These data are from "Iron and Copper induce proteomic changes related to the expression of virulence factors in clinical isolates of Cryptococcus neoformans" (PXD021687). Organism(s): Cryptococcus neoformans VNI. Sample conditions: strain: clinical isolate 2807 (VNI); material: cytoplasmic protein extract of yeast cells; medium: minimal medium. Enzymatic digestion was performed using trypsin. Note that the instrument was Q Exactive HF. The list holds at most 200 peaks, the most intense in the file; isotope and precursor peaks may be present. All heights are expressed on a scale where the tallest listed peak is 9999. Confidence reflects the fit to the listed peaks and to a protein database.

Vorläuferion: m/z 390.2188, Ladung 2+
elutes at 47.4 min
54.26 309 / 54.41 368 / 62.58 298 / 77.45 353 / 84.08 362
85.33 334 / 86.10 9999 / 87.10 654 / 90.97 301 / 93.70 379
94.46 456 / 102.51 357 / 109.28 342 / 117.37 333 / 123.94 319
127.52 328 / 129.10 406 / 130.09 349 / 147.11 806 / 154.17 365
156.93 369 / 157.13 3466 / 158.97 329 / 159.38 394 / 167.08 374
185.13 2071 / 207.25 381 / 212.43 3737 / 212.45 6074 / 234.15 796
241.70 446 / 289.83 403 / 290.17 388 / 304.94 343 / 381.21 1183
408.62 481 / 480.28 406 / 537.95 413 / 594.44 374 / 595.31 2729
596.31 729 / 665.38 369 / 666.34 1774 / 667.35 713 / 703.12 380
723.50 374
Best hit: LADVFSK (0.99)
Modified residues: none | Backbone bonds with an ion: 6 of 6 | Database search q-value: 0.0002 | Protein: HIV Tat-specific factor 1 (CNAG_06670, J9VW93) | Organism: Cryptococcus neoformans | Measured neutral mass: 778.423 Da
Peak assignments: Imm-L/I at 86.10, a2+ at 157.13, y5+ at 595.31, b2+ at 185.13, y6+ at 666.34, y3+ at 381.21, y1+ at 147.11, y2+ at 234.15, y5+ isotope at 596.31, y6+ isotope at 667.35, Imm-L/I isotope at 87.10, y1-H2O+ at 129.10, y4+ at 480.28, Imm-K-NH3 at 84.08, y1-NH3+ at 130.09